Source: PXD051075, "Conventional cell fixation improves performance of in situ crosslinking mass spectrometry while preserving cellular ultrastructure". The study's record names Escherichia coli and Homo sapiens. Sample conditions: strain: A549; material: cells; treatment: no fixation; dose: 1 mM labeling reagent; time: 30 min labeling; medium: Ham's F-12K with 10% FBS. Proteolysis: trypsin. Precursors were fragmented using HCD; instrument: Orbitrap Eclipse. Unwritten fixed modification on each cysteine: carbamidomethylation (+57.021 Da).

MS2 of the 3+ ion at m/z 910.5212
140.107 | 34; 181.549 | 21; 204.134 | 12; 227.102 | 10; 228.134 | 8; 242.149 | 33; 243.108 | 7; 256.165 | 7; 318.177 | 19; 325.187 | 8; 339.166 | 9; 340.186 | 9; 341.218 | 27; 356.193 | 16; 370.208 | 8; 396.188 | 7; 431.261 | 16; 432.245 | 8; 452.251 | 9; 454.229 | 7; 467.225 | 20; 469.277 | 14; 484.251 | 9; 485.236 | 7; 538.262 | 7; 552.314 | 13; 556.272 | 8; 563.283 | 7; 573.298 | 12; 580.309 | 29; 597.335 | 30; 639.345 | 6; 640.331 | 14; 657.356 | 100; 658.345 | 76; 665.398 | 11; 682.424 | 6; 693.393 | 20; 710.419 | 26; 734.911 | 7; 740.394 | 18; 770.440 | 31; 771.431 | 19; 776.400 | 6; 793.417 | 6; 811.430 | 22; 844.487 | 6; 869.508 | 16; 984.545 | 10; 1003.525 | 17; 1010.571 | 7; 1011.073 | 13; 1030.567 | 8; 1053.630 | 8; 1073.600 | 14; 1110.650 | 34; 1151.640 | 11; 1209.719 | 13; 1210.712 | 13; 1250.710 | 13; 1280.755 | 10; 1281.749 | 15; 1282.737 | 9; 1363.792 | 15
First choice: GALQNIIPASTGAAK(prop)AVGK(prop)VIPELNGK (prob. 0.90)
Formula: C122H209N33O37 | Calculated monoisotopic mass: 2728.5487 Da | Matched intensity: 60% | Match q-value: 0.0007 | Protein match: Glyceraldehyde-3-phosphate dehydrogenase (GAPDH, P04406) | Organism: Homo sapiens
What each peak is:
204.134 y2
227.102 int. PE
228.134 int. NI
242.149 b3
243.108 int. QN
256.165 int. AK(prop)
318.177 y3
340.186 int. IPE
341.218 int. NII
356.193 int. LQN
370.208 b4
431.261 y4
454.229 int. PELN
467.225 b5-NH3
469.277 int. LQNI
484.251 b5
485.236 int. PASTGA
580.309 b6-NH3
597.335 b6
639.345 y6-H2O
640.331 y6-NH3
657.356 y6
682.424 a7
693.393 b7-NH3
710.419 b7
770.440 y7
869.508 y8
1010.571 y20²⁺
1011.073 y20²⁺ isotope
1053.630 y9
1110.650 y10
1209.719 y11
1210.712 y11 isotope
1280.755 y12
1281.749 y12 isotope